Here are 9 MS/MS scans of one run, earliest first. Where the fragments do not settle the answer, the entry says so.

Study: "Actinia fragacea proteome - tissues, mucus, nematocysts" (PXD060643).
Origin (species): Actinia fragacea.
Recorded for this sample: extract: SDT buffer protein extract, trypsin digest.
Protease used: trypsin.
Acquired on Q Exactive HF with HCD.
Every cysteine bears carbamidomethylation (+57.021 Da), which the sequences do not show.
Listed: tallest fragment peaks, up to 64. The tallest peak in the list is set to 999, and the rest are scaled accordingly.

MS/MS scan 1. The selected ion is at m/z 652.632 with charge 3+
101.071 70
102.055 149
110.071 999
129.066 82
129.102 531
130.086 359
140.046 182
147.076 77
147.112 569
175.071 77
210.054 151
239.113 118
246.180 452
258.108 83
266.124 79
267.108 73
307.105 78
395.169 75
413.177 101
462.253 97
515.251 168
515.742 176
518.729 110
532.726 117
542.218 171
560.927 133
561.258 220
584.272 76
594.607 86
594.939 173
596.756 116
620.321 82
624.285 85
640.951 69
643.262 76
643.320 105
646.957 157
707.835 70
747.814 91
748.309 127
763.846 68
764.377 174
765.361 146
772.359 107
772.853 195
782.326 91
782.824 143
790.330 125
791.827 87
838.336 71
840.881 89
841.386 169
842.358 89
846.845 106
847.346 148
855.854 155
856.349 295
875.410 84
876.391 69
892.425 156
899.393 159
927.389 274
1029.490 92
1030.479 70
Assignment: SSTHETFHHQTSNSEVK
Posterior probability: 0.99
Fragment matches: 101.071 immonium Q, 102.055 immonium E, 110.071 immonium H, 129.102 y1-H2O+, 130.086 y1-NH3+, 147.076 a2+, 147.112 y1+, 175.071 b2+, 239.113 internal TH, 246.180 y2+, 258.108 b3-H2O+, 266.124 internal HQ, 267.108 internal HE, 395.169 b4-H2O+, 413.177 b4+, 462.253 y4+, 515.251 y9++, 532.726 b9++, 542.218 b5+, 560.927 y14+++, 561.258 y14+++ 13C, 594.607 y15+++, 594.939 y15+++ 13C, 596.756 b10++, 643.262 b6+, 646.957 precursor-NH3+++, 707.835 y12++, 747.814 b13++, 748.309 b13++ 13C, 763.846 y13-NH3++, 764.377 y7+, 772.359 y13++, 782.326 b14-H2O++, 782.824 b14-NH3++, 790.330 b7+, 840.881 y14++, 841.386 y14++ 13C, 846.845 b15-H2O++, 847.346 b15-NH3++, 855.854 b15++, 856.349 b15++ 13C, 875.410 y8-NH3+, 892.425 y8+, 899.393 a8+, 927.389 b8+, 1029.490 y9+

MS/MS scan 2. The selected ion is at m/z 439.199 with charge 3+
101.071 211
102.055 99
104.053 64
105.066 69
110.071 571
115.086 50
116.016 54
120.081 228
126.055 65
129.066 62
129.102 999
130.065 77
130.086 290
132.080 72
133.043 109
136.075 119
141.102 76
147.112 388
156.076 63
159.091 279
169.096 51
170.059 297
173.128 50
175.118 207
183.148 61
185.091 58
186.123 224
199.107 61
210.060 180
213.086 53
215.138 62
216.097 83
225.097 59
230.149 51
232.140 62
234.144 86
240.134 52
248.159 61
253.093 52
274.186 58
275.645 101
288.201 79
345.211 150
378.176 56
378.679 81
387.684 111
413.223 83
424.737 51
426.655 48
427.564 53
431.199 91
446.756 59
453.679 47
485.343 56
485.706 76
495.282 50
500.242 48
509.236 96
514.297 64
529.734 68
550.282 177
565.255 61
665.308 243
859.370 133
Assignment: WAAQGGHTECAK
Posterior probability: 0.90
Fragment matches: 101.071 immonium Q, 102.055 immonium E, 110.071 immonium H, 129.102 y1-H2O+, 130.086 y1-NH3+, 133.043 immonium C(cam), 147.112 y1+, 159.091 immonium W, 378.176 y3+, 485.706 y9-NH3++, 529.734 y10++, 565.255 y11++, 859.370 y8+

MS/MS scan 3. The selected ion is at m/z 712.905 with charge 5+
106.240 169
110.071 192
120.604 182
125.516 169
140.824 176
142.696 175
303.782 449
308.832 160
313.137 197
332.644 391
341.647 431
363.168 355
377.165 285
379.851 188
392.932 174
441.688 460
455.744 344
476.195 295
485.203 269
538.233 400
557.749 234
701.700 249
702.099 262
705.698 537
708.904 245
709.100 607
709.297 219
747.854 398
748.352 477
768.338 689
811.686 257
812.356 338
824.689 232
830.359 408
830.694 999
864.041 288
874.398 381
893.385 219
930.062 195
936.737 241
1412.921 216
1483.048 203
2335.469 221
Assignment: RDEHSGAESTGEGQQQDHDGSPNN[+0.9840]DQEQRPPR as its M+1 isotope
Posterior probability: 0.35
Lower-ranked matches: RDEHSGAESTGEGQQQDHDGSPN[+0.9840]NDQEQRPPR as its M+1 isotope 0.30; RDEHSGAESTGEGQQ[+0.9840]QDHDGSPNNDQEQRPPR as its M+1 isotope 0.05; RDEHSGAESTGEGQ[+0.9840]QQDHDGSPNNDQEQRPPR as its M+1 isotope 0.05
Fragment matches for the leading candidate: 110.071 immonium H, 313.137 b5++, 332.644 b6-H2O++, 341.647 b6++, 377.165 b7++, 441.688 b8++, 455.744 y7++, 476.195 b9-H2O++, 485.203 b9++, 538.233 b4+, 709.100 precursor-H2O^5, 709.297 precursor-NH3^5, 748.352 y13++, 811.686 y21+++, 830.694 y22+++, 874.398 y15++, 893.385 y24+++

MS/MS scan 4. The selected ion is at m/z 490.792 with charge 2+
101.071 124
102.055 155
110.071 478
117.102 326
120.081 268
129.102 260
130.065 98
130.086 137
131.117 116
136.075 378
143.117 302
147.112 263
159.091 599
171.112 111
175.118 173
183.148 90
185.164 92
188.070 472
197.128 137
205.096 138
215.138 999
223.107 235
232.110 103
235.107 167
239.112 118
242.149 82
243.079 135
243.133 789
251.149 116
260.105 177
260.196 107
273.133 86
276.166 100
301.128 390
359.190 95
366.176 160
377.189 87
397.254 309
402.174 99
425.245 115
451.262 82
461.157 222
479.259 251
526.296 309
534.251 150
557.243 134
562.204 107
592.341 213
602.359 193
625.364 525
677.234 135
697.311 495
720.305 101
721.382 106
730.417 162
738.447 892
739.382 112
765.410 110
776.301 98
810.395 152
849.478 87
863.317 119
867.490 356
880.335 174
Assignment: LEIVEHLK
Posterior probability: 0.99
Fragment matches: 102.055 immonium E, 110.071 immonium H, 129.102 y1-H2O+, 130.086 y1-NH3+, 147.112 y1+, 215.138 a2+, 243.133 b2+, 260.196 y2+, 366.176 internal VEH, 397.254 y3+, 425.245 y7-H2O++, 479.259 internal IVEH, 526.296 y4+, 625.364 y5+, 721.382 b6+, 738.447 y6+, 849.478 y7-H2O+, 867.490 y7+

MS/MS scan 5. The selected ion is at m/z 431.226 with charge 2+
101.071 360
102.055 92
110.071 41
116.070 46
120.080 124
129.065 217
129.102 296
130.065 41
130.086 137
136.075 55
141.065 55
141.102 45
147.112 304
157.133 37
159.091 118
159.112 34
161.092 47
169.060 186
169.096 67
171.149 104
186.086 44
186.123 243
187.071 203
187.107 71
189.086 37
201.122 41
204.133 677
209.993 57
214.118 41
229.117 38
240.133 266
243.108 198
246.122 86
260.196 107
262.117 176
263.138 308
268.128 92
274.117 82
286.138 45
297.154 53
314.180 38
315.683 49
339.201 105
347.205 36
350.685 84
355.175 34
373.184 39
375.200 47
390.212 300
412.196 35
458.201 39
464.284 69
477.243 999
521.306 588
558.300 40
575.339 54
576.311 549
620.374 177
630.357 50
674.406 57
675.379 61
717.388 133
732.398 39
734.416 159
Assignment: EGVVSWGK
Posterior probability: 0.99
Fragment matches: 102.055 a1+, 129.102 y1-H2O+, 130.086 y1-NH3+, 147.112 y1+, 159.091 immonium W, 169.060 b2-H2O+, 186.123 y2-H2O+, 187.071 b2+, 187.107 y2-NH3+, 204.133 y2+, 246.122 internal SW-CO, 268.128 b3-H2O+, 274.117 internal SW, 286.138 b3+, 373.184 y3-NH3+, 390.212 y3+, 477.243 y4+, 558.300 y5-H2O+, 576.311 y5+, 675.379 y6+, 732.398 y7+

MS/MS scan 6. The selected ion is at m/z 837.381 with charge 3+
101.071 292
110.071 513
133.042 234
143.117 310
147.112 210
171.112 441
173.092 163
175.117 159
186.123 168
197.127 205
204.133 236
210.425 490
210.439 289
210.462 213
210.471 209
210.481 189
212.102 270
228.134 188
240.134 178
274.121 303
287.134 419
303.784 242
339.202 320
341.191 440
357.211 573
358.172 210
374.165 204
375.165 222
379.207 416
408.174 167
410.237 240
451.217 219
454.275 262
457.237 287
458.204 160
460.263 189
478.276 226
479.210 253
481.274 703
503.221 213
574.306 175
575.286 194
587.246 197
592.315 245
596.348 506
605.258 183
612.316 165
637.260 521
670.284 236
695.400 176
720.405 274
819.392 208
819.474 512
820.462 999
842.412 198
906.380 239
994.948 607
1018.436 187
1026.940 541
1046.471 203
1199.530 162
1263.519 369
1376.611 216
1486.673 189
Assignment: VATGQPNYQSSLGCGM[+15.9949]CVEIHGK as its M+1 isotope
Posterior probability: 0.90
Fragment matches: 101.071 immonium Q, 110.071 immonium H, 133.042 immonium C(cam), 143.117 a2+, 147.112 y1+, 171.112 b2+, 186.123 y2-H2O+, 204.133 y2+, 287.134 internal TGQ, 341.191 y3+, 358.172 internal ATGQ, 375.165 internal PNY, 454.275 y4+, 457.237 b5+, 503.221 internal QPNY, 842.412 y7+, 994.948 y18-CH4SO++, 1018.436 y18-NH3++, 1026.940 y18++, 1263.519 y11+, 1376.611 y12+, 1486.673 y14-CH4SO+

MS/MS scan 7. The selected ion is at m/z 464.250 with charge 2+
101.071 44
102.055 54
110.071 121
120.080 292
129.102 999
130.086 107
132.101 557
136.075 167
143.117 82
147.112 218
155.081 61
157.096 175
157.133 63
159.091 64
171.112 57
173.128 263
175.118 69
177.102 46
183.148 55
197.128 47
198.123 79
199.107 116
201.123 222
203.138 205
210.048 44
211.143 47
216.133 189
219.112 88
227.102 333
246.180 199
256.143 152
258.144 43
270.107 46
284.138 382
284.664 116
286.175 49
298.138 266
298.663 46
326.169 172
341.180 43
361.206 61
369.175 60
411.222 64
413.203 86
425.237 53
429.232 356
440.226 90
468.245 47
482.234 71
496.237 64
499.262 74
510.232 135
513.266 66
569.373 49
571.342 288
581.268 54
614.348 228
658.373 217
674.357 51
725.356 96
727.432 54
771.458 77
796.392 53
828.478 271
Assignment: SKPWPEAL
Posterior probability: 0.98
Fragment matches: 102.055 immonium E, 132.101 y1+, 159.091 immonium W, 198.123 b2-H2O+, 199.107 b2-NH3+, 203.138 y2+, 216.133 b2+, 298.138 internal PEA, 298.663 b5++, 411.222 y4-H2O+, 429.232 y4+, 482.234 b4-NH3+, 499.262 b4+, 510.232 internal PWPE, 581.268 internal PWPEA, 725.356 b6+, 796.392 b7+

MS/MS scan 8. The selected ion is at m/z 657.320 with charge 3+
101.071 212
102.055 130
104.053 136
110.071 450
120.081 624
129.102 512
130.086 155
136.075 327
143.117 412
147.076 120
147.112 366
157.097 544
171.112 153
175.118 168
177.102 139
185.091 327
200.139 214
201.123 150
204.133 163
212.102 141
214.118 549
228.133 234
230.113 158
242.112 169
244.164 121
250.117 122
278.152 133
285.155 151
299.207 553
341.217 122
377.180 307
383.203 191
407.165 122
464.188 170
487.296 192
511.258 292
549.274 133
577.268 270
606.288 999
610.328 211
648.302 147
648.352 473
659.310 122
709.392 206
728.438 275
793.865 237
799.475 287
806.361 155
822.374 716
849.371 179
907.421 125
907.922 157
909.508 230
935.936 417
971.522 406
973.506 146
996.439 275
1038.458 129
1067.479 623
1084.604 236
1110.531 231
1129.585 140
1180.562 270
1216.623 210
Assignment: VGGIGPDGHIAFNEPGSSMK
Posterior probability: 0.99
Fragment matches: 102.055 immonium E, 104.053 immonium M, 110.071 immonium H, 120.081 immonium F, 129.102 a2+, 130.086 y1-NH3+, 143.117 internal GI-CO, 147.112 y1+, 157.097 b2+, 171.112 internal GI, 214.118 b3+, 228.133 internal GGI, 242.112 internal PGS, 278.152 y2+, 285.155 internal GGIG, 407.165 internal PDGH, 606.288 y6+, 659.310 y12++, 793.865 y15++, 822.374 y16++, 849.371 y8+, 907.421 y18++, 907.922 y18++ 13C, 935.936 y19++, 996.439 y9+, 1067.479 y10+, 1180.562 y11+

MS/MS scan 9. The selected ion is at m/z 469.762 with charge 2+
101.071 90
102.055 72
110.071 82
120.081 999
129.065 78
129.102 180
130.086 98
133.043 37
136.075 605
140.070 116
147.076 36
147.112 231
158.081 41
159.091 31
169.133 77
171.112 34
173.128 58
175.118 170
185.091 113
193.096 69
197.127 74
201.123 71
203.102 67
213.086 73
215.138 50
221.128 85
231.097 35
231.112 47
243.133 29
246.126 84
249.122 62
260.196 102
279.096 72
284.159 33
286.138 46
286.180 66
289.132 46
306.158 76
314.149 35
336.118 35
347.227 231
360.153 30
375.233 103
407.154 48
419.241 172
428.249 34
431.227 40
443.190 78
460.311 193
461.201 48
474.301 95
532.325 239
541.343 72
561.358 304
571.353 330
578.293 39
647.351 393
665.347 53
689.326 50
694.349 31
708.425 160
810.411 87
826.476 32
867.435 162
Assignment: ETFTLSIK
Posterior probability: 0.99
Fragment matches: 102.055 a1+, 120.081 immonium F, 129.102 y1-H2O+, 130.086 y1-NH3+, 147.112 y1+, 203.102 a2+, 213.086 b2-H2O+, 231.097 b2+, 260.196 y2+, 347.227 y3+, 360.153 b3-H2O+, 460.311 y4+, 461.201 b4-H2O+, 561.358 y5+, 708.425 y6+